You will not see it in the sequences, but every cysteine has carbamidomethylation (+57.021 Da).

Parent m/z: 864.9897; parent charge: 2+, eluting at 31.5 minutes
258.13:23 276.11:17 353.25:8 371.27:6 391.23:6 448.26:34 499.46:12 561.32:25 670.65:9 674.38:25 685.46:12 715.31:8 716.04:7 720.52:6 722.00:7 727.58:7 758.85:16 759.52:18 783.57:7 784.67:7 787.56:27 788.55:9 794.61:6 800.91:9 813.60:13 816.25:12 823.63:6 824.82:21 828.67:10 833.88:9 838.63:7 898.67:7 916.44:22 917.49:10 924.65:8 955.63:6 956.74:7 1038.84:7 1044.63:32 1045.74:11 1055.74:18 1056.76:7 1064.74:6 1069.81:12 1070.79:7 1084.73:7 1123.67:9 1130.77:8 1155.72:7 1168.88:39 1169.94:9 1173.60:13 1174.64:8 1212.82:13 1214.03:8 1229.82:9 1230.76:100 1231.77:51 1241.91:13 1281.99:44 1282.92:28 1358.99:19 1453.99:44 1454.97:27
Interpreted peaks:
| m/z | ion |
|---|---|
| 276.11 | y2 +EK |
| 391.23 | y3 +N(deam) |
| 448.26 | y4 +G |
| 561.32 | y5 +I |
| 674.38 | y6 +L |
| 787.56 | y7 +L |
| 916.44 | y8 +E |
| 1044.63 | y9 +K |
| 1173.60 | y10 +E |
| 1230.76 | y11 +G |
| 1358.99 | y12 +K |
| 371.27 | b4 |
| 499.46 | b5 +K |
| 685.46 | b7 +GE |
| 813.60 | b8 +K |
| 1055.74 | b10 +EL |
| 1168.88 | b11 +L |
| 1281.99 | b12 +I |
| 1453.99 | b14 +GN(deam) |
| 727.58 | b14²⁺ |
| 258.13 | y2-H2O |
| 898.67 | y8-H2O |
| 1155.72 | y10-H2O |
| 1212.82 | y11-H2O |
| 353.25 | b4-H2O |
| 924.65 | b9-H2O |
| 1038.84 | b10-NH3 |
| 788.55 | y7+i |
| 917.49 | y8+i |
| 1045.74 | y9+i |
| 1056.76 | b10+i |
| 1169.94 | b11+i |
| 1174.64 | y10+i |
| 1231.77 | y11+i |
| 1282.92 | b12+i |
| 1454.97 | b14+i |
Rank 1: LVSAKGEKELLIGN(deam)EK, probability 99%
Modifications: deamidation on N14
Chemical formula: C76H133N19O26
Calculated monoisotopic mass: 1727.9669 Da
Share of listed intensity explained: 74%
Bonds covered: 11 of 15
Residues the ladder does not order: L1-A4, E15-K16

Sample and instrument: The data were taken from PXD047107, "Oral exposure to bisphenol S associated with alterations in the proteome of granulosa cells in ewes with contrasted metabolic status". Species sampled: Ovis aries. Conditions of this sample: strain: Ile-de-France; material: granulosa cells from preovulatory follicles; fraction: gel band 2. The enzyme used for digestion was trypsin. Spectra from LTQ Orbitrap Velos. Fragment masses are of low resolution, good to about 0.5 m/z.